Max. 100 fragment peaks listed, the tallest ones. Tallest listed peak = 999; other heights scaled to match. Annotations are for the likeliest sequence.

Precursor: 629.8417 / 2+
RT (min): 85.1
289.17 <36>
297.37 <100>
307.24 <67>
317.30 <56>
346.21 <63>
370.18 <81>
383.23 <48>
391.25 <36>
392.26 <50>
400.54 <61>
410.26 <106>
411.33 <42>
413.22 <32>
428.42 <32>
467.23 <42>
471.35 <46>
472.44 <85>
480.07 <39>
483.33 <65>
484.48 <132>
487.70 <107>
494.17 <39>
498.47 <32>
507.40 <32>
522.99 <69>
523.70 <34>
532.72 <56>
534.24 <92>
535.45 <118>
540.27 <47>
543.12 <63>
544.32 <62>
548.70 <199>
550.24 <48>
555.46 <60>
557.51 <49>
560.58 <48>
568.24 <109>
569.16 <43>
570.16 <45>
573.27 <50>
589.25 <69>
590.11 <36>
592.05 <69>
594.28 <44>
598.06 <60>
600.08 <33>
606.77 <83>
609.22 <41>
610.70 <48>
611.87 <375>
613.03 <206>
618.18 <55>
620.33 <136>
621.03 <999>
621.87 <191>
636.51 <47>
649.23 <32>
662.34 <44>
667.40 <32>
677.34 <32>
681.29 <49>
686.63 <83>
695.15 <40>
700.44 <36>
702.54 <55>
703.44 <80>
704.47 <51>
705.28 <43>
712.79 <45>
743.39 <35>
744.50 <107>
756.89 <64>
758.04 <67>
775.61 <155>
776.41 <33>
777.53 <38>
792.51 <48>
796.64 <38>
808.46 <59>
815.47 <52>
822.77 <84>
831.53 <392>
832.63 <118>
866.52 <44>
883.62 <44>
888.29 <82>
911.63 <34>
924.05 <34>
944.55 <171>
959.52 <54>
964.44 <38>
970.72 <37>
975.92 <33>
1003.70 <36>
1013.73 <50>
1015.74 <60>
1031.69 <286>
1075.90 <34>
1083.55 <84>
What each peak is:
b3-H2O	297.37
b4-H2O	410.26
b4	428.42
y4	484.48
y5	555.46
b5	557.51
precursor-H2O(2+)	621.03
y6	702.54
b7	775.61
b7+i	776.41
y7	831.53
y7+i	832.63
y8	944.55
y9-H2O	1013.73
y9	1031.69
Best hit: LNSIEFADTIK[+8.0142] (0.99)
Precursor mass error: -0.6 ppm
Backbone bonds with an ion: 6 of 10
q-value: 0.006
Protein: Transferrin receptor protein 1 (Tfrc, Q62351)
Position in protein: 137-147
Taxon: Mus musculus
Neutral mass: 1257.669 Da

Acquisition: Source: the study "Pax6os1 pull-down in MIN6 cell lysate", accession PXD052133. This sample is of Mus musculus origin. The digesting enzyme was trypsin. Recorded with CID fragmentation (instrument: Orbitrap Fusion). Fragments were measured at unit resolution, so match them within 0.5 m/z.